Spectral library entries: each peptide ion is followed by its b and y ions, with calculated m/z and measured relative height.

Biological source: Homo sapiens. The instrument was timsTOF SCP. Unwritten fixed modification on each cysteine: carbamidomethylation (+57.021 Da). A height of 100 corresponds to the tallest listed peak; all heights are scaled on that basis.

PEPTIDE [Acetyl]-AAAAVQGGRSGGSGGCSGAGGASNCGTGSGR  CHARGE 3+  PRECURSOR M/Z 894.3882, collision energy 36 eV
[256.129,100] [b3]
[319.172,95] [y3]
[327.166,70] [b4]
[376.194,53] [y4]
[426.235,35] [b5]
[477.242,44] [y5]
[534.263,76] [y6]
[611.315,55] [b7]
[694.294,15] [y7]
[893.898,27] [b22++]
[895.369,74] [y9]
[911.469,34] [b10]
[929.364,70] [y22++]
[966.406,69] [y10]
[1023.427,60] [y11]
[1112.544,37] [b13]
[1151.486,29] [y13]
[1213.518,74] [y28++]

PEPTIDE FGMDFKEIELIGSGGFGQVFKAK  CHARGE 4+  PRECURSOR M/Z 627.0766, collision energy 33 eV
[336.138,42] [b3]
[346.245,54] [y3]
[389.235,74] [y7++]
[451.165,26] [b4]
[462.769,85] [y8++]
[491.279,61] [y9++]
[493.313,48] [y4]
[519.790,91] [y10++]
[549.252,100] [b9++]
[563.306,60] [y11++]
[591.817,73] [y12++]
[592.382,36] [y5]
[598.233,57] [b5]
[648.359,42] [y13++]
[662.336,27] [b11++]
[704.901,74] [y14++]
[734.363,32] [b13++]
[769.422,19] [y15++]
[777.462,56] [y7]
[855.371,36] [b7]
[893.429,8] [b17++]
[924.530,66] [y8]
[968.455,25] [b8]
[981.552,54] [y9]
[1080.527,11] [b20++]
[1097.497,17] [b9]
[1182.627,41] [y12]
[1210.581,46] [b10]

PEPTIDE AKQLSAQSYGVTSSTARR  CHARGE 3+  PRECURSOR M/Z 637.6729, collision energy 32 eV
[328.198,26] [b3]
[389.712,30] [y7++]
[441.282,29] [b4]
[503.305,11] [y4]
[528.314,17] [b5]
[590.337,27] [y5]
[592.805,19] [y11++]
[599.351,30] [b6]
[656.834,29] [y12++]
[661.341,56] [b13++]
[677.369,15] [y6]
[692.352,67] [y13++]
[727.410,26] [b7]
[735.868,51] [y14++]
[778.417,11] [y7]
[792.410,100] [y15++]
[814.442,27] [b8]
[856.440,26] [y16++]
[868.950,42] [b17++]
[934.506,22] [y9]
[1470.729,5] [y14]

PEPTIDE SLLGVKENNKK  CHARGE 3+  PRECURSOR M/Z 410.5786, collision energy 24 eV
[380.719,91] [y6++]
[430.253,64] [y7++]
[458.764,100] [y8++]
[503.294,67] [y4]
[515.306,63] [y9++]
[571.848,57] [y10++]
[632.336,37] [y5]
[760.431,69] [y6]
[916.521,21] [y8]

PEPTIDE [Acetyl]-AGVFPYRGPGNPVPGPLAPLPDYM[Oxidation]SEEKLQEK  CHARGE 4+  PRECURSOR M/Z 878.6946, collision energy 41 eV
[270.145,80] [b3]
[404.214,63] [y3]
[417.213,64] [b4]
[417.219,42] [b7++]
[452.243,100] [y7++]
[494.256,70] [b9++]
[579.788,54] [b11++]
[628.315,47] [b12++]
[645.393,45] [y5]
[774.436,64] [y6]
[803.412,76] [b16++]
[861.916,24] [y14++]
[890.452,18] [b8]
[897.435,46] [y15++]
[903.478,73] [y7]
[943.999,84] [b19++]
[990.510,58] [y8]
[1002.503,58] [y17++]
[1031.014,25] [y18++]
[1079.540,32] [y19++]
[1158.569,70] [b11]

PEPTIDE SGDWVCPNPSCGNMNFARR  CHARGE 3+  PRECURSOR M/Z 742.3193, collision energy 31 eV
[260.088,26] [b3]
[446.167,63] [b4]
[483.240,30] [y8++]
[545.235,90] [b5]
[655.298,55] [y11++]
[705.266,46] [b6]
[712.320,26] [y12++]
[760.846,100] [y13++]
[794.409,21] [y6]
[840.861,85] [y14++]
[890.395,27] [y15++]
[916.362,15] [b8]
[965.473,20] [y8]
[983.435,10] [y16++]

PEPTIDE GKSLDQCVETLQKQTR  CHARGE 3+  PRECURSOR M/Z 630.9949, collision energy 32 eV
[276.167,28] [y2]
[315.166,55] [b6++]
[330.693,38] [y5++]
[386.240,43] [b4]
[387.235,72] [y6++]
[404.225,57] [y3]
[501.267,26] [b5]
[502.280,34] [y8++]
[509.237,35] [b9++]
[532.320,69] [y4]
[559.761,39] [b10++]
[616.303,91] [b11++]
[629.325,70] [b6]
[631.830,27] [y10++]
[660.379,100] [y5]
[695.859,35] [y11++]
[753.372,29] [y12++]
[773.463,32] [y6]
[789.356,30] [b7]
[809.914,29] [y13++]
[853.431,56] [y14++]
[874.510,15] [y7]
[888.424,23] [b8]
[1003.553,21] [y8]
[1102.621,11] [y9]
[1118.515,5] [b10]
[1262.652,15] [y10]

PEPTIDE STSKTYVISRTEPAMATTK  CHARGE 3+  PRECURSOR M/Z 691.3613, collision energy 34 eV
[248.160,37] [y2]
[349.208,65] [y3]
[404.214,39] [b4]
[505.262,53] [b5]
[551.286,47] [y5]
[553.287,93] [y10++]
[562.309,37] [b10++]
[653.345,55] [y12++]
[668.325,37] [b6]
[677.354,88] [b12++]
[702.879,47] [y13++]
[719.376,36] [y7]
[725.880,97] [b13++]
[761.399,100] [b14++]
[767.393,40] [b7]
[784.411,65] [y14++]
[826.919,65] [b15++]
[834.935,67] [y15++]
[898.982,55] [y16++]
[912.962,48] [b17++]
[942.498,63] [y17++]
[967.509,44] [b9]
[993.022,76] [y18++]
[1192.599,19] [y11]